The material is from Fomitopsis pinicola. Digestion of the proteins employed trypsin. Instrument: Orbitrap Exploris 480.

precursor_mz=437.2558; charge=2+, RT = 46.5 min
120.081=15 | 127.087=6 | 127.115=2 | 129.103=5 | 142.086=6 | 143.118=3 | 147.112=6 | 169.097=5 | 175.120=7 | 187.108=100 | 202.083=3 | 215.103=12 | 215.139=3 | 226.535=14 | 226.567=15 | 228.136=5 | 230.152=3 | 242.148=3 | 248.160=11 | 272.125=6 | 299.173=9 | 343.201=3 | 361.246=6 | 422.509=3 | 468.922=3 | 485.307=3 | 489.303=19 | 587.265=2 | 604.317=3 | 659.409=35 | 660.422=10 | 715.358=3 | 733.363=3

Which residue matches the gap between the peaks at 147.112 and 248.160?
The spacing of 101.048 matches threonine (T), whose residue mass is 101.048.

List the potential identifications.
DVGIGALTK [confident]

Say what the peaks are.
y1-H2O at 129.103, y1 at 147.112, a2 at 187.108, b2 at 215.103, int LT at 215.139, int GIG at 228.136, y2-H2O at 230.152, int IGA at 242.148, y2 at 248.160, b3 at 272.125, int GIGA at 299.173, y3 at 361.246, y5 at 489.303, y7 at 659.409